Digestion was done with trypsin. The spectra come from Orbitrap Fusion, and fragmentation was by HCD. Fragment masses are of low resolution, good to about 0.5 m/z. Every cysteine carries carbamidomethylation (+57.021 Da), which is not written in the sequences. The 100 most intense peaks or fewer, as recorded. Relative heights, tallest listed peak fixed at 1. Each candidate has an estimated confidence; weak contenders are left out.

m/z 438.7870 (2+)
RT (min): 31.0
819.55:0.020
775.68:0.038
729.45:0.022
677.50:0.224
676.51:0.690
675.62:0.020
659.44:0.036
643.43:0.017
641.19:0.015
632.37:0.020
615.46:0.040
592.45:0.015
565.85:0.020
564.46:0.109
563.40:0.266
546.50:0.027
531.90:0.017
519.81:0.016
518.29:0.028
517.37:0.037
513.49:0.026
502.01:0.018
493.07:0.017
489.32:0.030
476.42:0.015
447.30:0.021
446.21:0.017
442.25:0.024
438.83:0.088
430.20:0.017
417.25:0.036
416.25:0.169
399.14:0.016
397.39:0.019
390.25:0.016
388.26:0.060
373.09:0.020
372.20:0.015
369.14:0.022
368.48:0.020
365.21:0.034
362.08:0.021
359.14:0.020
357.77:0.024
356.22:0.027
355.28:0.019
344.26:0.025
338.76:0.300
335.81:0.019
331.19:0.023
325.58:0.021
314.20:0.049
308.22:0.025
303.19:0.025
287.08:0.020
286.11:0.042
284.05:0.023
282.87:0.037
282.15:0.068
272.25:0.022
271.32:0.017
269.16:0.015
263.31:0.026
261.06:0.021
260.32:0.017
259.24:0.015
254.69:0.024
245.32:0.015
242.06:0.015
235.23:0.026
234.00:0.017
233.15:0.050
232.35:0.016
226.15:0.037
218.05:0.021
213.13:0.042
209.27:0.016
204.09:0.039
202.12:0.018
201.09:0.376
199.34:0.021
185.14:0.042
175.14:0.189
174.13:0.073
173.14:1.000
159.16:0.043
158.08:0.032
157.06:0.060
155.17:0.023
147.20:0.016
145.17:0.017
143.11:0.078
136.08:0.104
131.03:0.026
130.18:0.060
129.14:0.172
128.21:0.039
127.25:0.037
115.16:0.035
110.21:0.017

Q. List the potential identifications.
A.
* TVLFIKR: high

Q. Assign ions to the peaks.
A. 173.14 = a2, 175.14 = y1, 201.09 = b2, 303.19 = y2, 314.20 = b3, 338.76 = y5^2+, 416.25 = y3, 417.25 = y3 isotope, 563.40 = y4, 564.46 = y4 isotope, 659.44 = y5-NH3, 676.51 = y5, 677.50 = y5 isotope

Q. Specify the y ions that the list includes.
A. y1, y2, y3, y4 and y5.